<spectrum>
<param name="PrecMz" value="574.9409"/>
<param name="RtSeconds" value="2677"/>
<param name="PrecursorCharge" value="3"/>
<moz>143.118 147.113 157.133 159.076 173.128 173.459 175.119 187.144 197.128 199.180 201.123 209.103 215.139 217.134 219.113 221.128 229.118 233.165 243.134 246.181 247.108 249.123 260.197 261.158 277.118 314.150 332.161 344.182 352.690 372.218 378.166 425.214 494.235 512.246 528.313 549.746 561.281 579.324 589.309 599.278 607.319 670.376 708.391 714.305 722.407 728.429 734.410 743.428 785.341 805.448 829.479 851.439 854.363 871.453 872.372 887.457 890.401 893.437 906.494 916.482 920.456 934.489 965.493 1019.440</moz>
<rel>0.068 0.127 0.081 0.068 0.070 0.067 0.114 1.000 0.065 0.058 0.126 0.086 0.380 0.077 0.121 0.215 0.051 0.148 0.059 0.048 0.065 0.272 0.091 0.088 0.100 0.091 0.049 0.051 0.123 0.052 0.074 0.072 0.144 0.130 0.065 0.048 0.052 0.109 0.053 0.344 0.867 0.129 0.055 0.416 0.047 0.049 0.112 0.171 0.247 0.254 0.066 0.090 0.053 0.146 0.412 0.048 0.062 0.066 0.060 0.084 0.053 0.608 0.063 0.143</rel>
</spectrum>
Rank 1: AHGIDLPFSADSSYSR
Confidence in the match: 0.99
Modifications: none
Monoisotopic mass: 1721.8009 Da
Precursor mass error: -0.0 ppm
Intensity explained: 39%
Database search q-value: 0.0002
What each peak is:
  175.119 y1
  209.103 b2
  314.150 internal PFS-H2O
  332.161 internal PFS
  352.690 b7++
  425.214 y3
  494.235 b5
  512.246 y4
  549.746 y10-H2O++
  579.324 a6
  589.309 b6-H2O
  599.278 y5
  607.319 b6
  714.305 y6
  785.341 y7
  851.439 b8
  854.363 y8-H2O
  872.372 y8
  920.456 b9-H2O
  1019.440 y9

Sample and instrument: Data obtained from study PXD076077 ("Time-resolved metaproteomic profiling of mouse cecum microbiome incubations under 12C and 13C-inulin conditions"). Peptides were generated by digestion with trypsin. The measurements used Orbitrap Fusion as the mass spectrometer and HCD for fragmentation.